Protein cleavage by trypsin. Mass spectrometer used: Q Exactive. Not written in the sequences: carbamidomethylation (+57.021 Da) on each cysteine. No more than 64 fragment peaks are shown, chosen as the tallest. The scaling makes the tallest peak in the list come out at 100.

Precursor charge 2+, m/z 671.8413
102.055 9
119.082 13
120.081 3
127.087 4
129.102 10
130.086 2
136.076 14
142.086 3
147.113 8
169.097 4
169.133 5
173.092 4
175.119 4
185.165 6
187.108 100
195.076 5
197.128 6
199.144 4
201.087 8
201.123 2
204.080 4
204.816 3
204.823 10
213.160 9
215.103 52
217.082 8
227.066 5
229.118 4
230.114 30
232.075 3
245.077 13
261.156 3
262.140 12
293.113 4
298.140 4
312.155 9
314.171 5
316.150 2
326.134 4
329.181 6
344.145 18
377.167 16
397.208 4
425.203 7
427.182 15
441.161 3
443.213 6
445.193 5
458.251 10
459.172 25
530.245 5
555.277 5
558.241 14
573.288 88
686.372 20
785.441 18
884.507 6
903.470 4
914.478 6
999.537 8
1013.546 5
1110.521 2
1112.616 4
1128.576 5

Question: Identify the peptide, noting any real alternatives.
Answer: DVEDVVIPVDDK, probability 0.99

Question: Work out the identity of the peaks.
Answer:
immonium E	102.055
y1-H2O	129.102
y1-NH3	130.086
y1	147.113
int PV-CO	169.133
int VI-CO	185.165
a2	187.108
int PV	197.128
int VV	199.144
int VE-CO	201.123
int VI	213.160
b2	215.103
int ED-CO	217.082
int ED-H2O	227.066
int VE	229.118
int ED	245.077
y2	262.140
int PVD	312.155
int DVV	314.171
a3	316.150
b3-H2O	326.134
b3	344.145
y3	377.167
int PVDD	427.182
b4-H2O	441.161
int VEDV	443.213
b4	459.172
a5	530.245
y5-H2O	555.277
b5	558.241
y5	573.288
y6	686.372
y7	785.441
y8	884.507
y9	999.537
y10	1128.576

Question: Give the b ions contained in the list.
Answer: b2, b3, b4 and b5.

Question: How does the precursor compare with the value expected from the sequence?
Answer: The error is +1.2 ppm, given a calculated m/z of 671.8405.

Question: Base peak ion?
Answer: That's a2 at m/z 187.108, in other words the first 2 residues (DV), charge 1+, minus CO.